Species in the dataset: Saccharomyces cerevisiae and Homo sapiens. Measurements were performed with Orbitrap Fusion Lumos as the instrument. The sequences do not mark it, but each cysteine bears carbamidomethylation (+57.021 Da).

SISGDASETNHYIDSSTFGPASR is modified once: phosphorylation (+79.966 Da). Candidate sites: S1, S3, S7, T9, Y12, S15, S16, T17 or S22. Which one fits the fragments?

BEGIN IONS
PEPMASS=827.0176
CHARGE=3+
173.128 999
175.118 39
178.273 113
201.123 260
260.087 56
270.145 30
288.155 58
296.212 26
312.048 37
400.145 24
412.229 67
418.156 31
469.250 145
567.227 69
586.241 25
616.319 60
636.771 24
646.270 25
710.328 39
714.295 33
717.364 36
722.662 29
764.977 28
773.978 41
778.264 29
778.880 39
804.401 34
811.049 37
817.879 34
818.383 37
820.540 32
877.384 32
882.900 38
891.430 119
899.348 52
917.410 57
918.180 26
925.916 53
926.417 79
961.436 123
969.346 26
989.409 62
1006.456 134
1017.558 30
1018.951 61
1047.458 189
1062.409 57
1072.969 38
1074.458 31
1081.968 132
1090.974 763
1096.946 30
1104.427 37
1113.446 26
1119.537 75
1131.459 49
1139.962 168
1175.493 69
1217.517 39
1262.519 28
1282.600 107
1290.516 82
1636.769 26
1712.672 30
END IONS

The modification is placed on S22, which gives SISGDASETNHYIDSSTFGPAS[+79.9663]R. A fit to y5 at 567.227 and y6 at 714.295 is obtained with S22 and not with T17. Checked against y5 at 567.227 and y6 at 714.295: S22 fits, no fit for S16. Evidence: y5 at 567.227 and y6 at 714.295. Fits S22. Does not fit S15.

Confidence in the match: 0.99
Identified fragments: a2 = 173.13, y1 = 175.12, b2 = 201.12, int SGD = 260.09, b3-H2O = 270.15, b3 = 288.16, y4-H3PO4 = 412.23, y5-H3PO4 = 469.25, y5 = 567.23, y6-H3PO4 = 616.32, y13-H3PO4^2 = 710.33, y6 = 714.30, y7-H3PO4 = 717.36, y8-H3PO4 = 804.40, y15-H3PO4^2 = 817.88, y15-H3PO4^2+i = 818.38, y9-H3PO4 = 891.43, y17-H3PO4^2 = 925.92, y17-H3PO4^2+i = 926.42, y18-H3PO4^2 = 961.44, y9 = 989.41, y10-H3PO4 = 1006.46, y19-H3PO4^2 = 1018.95, y20-H3PO4^2 = 1047.46, y21-H3PO4^2 = 1090.97, y10 = 1104.43, y11-H3PO4 = 1119.54, y21-NH3^2 = 1131.46, y21^2 = 1139.96, y11 = 1217.52, b12 = 1262.52, y12-H3PO4 = 1282.60